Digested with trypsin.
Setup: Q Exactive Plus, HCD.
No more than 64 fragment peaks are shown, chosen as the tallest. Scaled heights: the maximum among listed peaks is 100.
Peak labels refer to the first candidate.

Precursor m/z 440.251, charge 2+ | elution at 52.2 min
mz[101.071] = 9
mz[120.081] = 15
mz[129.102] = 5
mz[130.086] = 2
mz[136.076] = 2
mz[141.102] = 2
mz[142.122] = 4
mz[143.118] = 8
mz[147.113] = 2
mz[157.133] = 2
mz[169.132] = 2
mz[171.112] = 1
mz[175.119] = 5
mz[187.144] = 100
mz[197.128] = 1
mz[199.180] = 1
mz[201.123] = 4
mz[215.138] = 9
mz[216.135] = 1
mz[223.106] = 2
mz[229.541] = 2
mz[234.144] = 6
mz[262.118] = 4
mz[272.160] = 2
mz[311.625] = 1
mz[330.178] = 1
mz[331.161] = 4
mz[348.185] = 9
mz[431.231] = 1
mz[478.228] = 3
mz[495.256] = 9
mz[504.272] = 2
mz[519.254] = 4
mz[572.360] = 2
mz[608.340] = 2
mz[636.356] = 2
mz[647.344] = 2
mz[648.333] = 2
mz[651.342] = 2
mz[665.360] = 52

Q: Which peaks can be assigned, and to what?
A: 120.081 -> Imm-F, 129.102 -> y1-H2O, 130.086 -> y1-NH3, 143.118 -> internal-IG-CO, 147.113 -> y1, 171.112 -> internal-IG, 187.144 -> a2, 197.128 -> b2-H2O, 215.138 -> b2, 216.135 -> y2-H2O, 234.144 -> y2, 262.118 -> internal-FN, 272.160 -> b3, 330.178 -> y3-H2O, 331.161 -> y3-NH3, 348.185 -> y3, 478.228 -> y4-NH3, 495.256 -> y4, 608.340 -> y5, 647.344 -> y6-H2O, 648.333 -> y6-NH3, 665.360 -> y6

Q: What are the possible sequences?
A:
* TIGLFNSK	0.99

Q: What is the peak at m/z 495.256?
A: Peak at m/z 495.256, assigned y4: the last 4 residues (FNSK), charge 1+.

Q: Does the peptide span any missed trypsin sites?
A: No missed cleavages.

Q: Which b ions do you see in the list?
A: b2 and b3.

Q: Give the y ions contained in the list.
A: y1, y2, y3, y4, y5 and y6.